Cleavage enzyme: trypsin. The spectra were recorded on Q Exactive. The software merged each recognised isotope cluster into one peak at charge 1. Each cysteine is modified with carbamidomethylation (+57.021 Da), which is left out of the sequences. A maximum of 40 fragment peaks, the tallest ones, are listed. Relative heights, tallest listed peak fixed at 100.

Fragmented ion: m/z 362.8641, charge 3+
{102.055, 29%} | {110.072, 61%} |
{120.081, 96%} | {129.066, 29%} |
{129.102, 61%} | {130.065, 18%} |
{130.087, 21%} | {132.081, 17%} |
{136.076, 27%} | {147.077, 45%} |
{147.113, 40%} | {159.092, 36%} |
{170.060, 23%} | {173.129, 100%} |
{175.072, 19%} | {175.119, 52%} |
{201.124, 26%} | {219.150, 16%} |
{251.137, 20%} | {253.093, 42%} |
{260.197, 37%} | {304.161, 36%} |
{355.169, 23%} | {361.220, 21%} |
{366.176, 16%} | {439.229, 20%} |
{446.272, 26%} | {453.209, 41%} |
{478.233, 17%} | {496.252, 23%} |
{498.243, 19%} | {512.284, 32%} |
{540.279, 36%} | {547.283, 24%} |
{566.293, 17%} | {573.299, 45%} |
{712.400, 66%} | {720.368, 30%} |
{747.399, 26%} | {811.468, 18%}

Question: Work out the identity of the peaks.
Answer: 147.113 [y(1)], 260.197 [y(2)], 512.284 [y(4)], 712.400 [y(6)], 811.468 [y(7)], 175.072 [b(2)], 129.102 [y(1)-H2O], 130.087 [y(1)-NH3], 147.077 [a(2)], 366.176 [int. IHD], 453.209 [int. SIHD], 110.072 [immonium H]

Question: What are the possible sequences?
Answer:
  SSTVSIHDIK (confidence 0.99)

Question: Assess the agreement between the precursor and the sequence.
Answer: -1.1 ppm, based on a calculated m/z of 362.8645.

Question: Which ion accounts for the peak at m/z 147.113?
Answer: For m/z 147.113, the assignment is y(1): the last residue (K), charge 1+.